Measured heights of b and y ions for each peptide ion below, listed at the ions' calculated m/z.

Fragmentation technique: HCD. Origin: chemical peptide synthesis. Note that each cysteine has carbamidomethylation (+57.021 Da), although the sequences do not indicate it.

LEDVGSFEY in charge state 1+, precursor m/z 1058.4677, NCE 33
182.08	3	y1
243.13	32	b2
311.12	9	y2
358.16	100	b3
457.23	8	b4
458.19	5	y3
514.25	7	b5
601.28	9	b6
701.31	4	y6
748.35	7	b7
877.39	3	b8

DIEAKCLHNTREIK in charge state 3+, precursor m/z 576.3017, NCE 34
147.11	32	y1
229.12	59	b2
260.20	27	y2
358.16	23	b3
449.25	14	y7(2+)
545.34	5	y4
585.81	36	y9(2+)
646.39	9	y5
649.85	32	y10(2+)
685.37	86	y11(2+)
734.35	9	b12(2+)
749.89	100	y12(2+)
760.43	27	y6
897.49	18	y7
1010.57	9	y8
1170.60	5	y9

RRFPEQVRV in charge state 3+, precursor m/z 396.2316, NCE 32
118.09	15	y1
157.11	59	b2(2+)
230.64	15	b3(2+)
274.19	38	y2
313.21	10	b2
343.69	54	b5(2+)
364.21	18	y6(2+)
373.26	41	y3
407.72	95	b6(2+)
457.25	38	b7(2+)
501.31	100	y4
515.79	15	y8(2+)
630.36	49	y5
727.41	54	y6
874.48	15	y7

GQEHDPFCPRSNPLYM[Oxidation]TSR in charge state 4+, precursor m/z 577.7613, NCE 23
337.15	8	y5(2+)
363.20	6	y3
442.22	3	y7(2+)
475.87	9	b12(3+)
486.19	2	b8(2+)
508.22	3	b13(3+)
510.23	16	y4
567.22	1	b5
581.28	1	y14(3+)
656.28	1	b11(2+)
669.34	5	y11(2+)
673.30	46	y5
713.30	100	b12(2+)
749.35	2	y12(2+)
761.83	2	b13(2+)
818.37	20	b14(2+)
899.90	3	b15(2+)